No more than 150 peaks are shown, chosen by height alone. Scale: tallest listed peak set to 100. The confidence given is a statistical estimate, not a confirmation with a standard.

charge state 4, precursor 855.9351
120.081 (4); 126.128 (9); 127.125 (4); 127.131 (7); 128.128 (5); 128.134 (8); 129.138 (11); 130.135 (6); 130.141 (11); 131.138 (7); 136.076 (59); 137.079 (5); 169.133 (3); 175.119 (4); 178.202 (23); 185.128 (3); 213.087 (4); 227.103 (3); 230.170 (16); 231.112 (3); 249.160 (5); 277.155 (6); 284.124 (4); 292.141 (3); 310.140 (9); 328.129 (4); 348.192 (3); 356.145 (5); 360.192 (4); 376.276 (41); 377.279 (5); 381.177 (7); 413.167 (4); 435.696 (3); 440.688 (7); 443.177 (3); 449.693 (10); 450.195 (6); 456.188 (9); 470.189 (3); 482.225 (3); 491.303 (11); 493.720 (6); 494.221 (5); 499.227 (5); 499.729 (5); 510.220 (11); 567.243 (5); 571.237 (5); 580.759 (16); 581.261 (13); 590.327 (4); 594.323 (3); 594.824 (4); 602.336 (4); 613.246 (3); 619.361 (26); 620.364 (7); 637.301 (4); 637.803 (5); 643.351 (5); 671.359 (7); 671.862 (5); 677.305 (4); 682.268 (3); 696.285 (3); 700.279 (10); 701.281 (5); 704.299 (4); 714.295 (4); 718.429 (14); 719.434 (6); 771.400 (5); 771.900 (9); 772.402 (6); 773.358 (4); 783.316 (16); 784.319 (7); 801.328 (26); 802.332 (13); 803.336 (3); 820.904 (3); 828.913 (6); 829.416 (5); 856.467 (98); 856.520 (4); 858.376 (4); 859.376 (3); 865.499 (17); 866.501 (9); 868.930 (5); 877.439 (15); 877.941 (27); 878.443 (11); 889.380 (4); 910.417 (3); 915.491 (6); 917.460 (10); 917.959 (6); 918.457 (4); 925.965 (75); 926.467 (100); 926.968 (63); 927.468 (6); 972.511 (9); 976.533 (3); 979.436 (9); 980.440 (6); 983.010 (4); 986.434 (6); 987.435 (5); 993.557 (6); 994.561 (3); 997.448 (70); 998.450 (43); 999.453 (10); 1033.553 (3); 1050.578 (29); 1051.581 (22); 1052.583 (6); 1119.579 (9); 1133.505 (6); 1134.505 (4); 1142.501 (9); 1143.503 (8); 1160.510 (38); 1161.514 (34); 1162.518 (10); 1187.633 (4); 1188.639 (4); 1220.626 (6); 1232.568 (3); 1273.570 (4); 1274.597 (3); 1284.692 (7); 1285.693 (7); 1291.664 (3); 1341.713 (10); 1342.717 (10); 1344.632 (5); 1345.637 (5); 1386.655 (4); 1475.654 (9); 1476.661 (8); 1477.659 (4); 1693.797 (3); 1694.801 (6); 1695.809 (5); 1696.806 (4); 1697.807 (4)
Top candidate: SPEEGAETPVYLALLPPDAEGPHGQFVQDK(tmt)
Reliability: 98%
Modified residues: a TMT 6/10/11-plex tag on K30 | Precursor error: +0.7 ppm | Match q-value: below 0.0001
Annotated peaks: imm F 120.081, reporter 126.128, reporter 127.125, reporter 127.131, reporter 128.128, reporter 128.134, reporter 129.138, reporter 130.135, reporter 130.141, reporter 131.138, imm Y 136.076, imm Y isotope 137.079, int. LA 185.128, int. PD 213.087, int. PE 227.103, intact tag 230.170, int. YL-CO 249.160, int. YL 277.155, int. PDA 284.124, int. GPH 292.141, int. PPD 310.140, int. YLA 348.192, int. PEE 356.145, int. PVY 360.192, y1+ 376.276, y1+ isotope 377.279, int. PPDA 381.177, int. PEEG 413.167, b4+ 443.177, int. PDAEG 470.189, y2+ 491.303, int. PPDAE 510.220, int. PPDAEG 567.243, b6+ 571.237, y8++ 594.323, y8++ isotope 594.824, y3-NH3+ 602.336, int. PEEGAE 613.246, y3+ 619.361, y3+ isotope 620.364, y10++ 671.359, y10++ isotope 671.862, b7-H2O+ 682.268, b7+ 700.279, b7+ isotope 701.281, y4+ 718.429, y4+ isotope 719.434, y12++ 771.400, y12++ isotope 771.900, y12++ 2nd isotope 772.402, b8-H2O+ 783.316, b8-H2O+ isotope 784.319, b8+ 801.328, b8+ isotope 802.332, b8+ 2nd isotope 803.336, y13++ 828.913, y13++ isotope 829.416, y5+ 865.499, y5+ isotope 866.501, y14-NH3++ 868.930, y14++ 877.439, y14++ isotope 877.941, y14++ 2nd isotope 878.443, y15-NH3++ 917.460, y15-NH3++ isotope 917.959, y15-NH3++ 2nd isotope 918.457, y15++ 925.965, y15++ isotope 926.467, y15++ 2nd isotope 926.968, y15++ 3rd isotope 927.468, y6-NH3+ 976.533, b10-H2O+ 979.436, b10-H2O+ isotope 980.440, y6+ 993.557, y6+ isotope 994.561, b10+ 997.448, b10+ isotope 998.450, b10+ 2nd isotope 999.453, y7-NH3+ 1033.553, y7+ 1050.578, y7+ isotope 1051.581, y7+ 2nd isotope 1052.583, b11-H2O+ 1142.501, b11-H2O+ isotope 1143.503, b11+ 1160.510, b11+ isotope 1161.514, b11+ 2nd isotope 1162.518, y8+ 1187.633, y8+ isotope 1188.639, y9+ 1284.692, y9+ isotope 1285.693, y10+ 1341.713, y10+ isotope 1342.717, b13+ 1344.632, b13+ isotope 1345.637

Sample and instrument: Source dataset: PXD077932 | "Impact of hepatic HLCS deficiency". The sample was taken from Mus musculus. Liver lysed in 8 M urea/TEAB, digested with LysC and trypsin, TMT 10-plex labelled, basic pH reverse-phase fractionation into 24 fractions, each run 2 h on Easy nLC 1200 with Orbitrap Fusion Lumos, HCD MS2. Proteins were subjected to digestion with trypsin. Peptides were fragmented with HCD and the spectra were recorded on Orbitrap Fusion Lumos.